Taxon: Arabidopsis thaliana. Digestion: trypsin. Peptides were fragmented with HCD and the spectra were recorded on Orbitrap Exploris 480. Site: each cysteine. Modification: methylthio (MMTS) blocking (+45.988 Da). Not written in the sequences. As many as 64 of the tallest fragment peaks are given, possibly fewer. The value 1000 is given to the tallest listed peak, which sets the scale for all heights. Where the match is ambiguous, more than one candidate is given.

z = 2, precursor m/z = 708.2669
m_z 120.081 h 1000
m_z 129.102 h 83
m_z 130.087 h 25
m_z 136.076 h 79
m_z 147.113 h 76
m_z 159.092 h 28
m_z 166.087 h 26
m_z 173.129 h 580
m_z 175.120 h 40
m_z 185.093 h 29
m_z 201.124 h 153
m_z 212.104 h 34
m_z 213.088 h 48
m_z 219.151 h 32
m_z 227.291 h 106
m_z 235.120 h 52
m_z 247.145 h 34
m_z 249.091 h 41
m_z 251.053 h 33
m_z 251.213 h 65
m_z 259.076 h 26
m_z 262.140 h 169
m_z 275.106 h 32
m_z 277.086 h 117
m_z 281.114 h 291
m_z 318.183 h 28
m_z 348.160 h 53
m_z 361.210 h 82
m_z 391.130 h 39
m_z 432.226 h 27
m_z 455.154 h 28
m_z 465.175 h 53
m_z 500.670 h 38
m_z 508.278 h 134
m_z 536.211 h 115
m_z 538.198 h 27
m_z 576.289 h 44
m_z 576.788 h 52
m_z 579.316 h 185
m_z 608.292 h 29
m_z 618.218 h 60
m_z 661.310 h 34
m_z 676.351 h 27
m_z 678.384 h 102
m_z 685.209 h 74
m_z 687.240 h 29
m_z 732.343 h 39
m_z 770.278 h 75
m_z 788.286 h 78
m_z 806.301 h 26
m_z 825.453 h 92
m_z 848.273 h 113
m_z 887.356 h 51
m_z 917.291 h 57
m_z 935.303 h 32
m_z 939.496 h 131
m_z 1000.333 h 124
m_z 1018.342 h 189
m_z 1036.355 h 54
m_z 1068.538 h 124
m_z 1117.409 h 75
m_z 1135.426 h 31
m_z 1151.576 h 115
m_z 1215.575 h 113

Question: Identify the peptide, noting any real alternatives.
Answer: DDPHACYSTVFD - very high

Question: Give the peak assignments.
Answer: y_2 = 281.114; b_4 = 465.175; b_5 = 536.211; b_6 = 685.209; b_7 = 848.273; b_8 = 935.303; b_9 = 1036.355; b_10 = 1135.426; b_8-H2O = 917.291; b_9-H2O = 1018.342; b_10-H2O = 1117.409; int PHAC = 455.154; int PHACY = 618.218; F immonium = 120.081; Y immonium = 136.076